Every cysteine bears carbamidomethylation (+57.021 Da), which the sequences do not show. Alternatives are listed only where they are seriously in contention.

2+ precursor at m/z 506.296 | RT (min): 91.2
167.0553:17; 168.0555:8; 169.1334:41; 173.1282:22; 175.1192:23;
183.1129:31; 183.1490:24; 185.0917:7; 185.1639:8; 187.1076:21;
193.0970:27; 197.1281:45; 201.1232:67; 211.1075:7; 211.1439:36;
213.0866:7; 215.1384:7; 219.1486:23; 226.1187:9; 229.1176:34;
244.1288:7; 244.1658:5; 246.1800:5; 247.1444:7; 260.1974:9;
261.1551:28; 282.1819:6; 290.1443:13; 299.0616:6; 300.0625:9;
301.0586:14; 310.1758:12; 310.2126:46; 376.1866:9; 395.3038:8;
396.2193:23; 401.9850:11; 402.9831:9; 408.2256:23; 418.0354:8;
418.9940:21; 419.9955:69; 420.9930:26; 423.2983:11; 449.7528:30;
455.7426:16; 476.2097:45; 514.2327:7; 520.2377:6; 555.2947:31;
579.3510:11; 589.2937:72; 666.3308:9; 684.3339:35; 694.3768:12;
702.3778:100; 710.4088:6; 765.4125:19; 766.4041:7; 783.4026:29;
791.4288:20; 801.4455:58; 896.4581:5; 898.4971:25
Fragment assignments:
175.1192 → y1 +R
290.1443 → y2 +D
476.2097 → y4 +GE
589.2937 → y5 +L
702.3778 → y6 +I
801.4455 → y7 +V
898.4971 → y8 +P
449.7528 → y8²⁺
211.1439 → b2 +LP
310.2126 → b3 +V
423.2983 → b4 +I
183.1490 → a2
395.3038 → a4
Best candidate: LPVILGEDR (99%)
Mods: none
Formula: C45H78N12O14
Intensity explained: 35%
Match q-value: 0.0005
Source protein: Glutamate--tRNA ligase (gltX, O67271)
Location: 232-240
Neutral mass: 1010.577 Da
Specificity: one end was not made by the enzyme
Order not shown by the fragments: G6-E7

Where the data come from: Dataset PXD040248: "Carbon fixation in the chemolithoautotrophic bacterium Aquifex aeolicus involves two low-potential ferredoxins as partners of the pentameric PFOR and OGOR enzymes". Sample organism: Aquifex aeolicus. Sample conditions: strain: VF5; material: cells; medium: SME mineral medium with thiosulfate under H2/CO2; time: late exponential phase; extract: total protein extract (5% SDS), S-Trap digestion. Proteins were digested with trypsin. Recorded with HCD fragmentation (instrument: Q Exactive).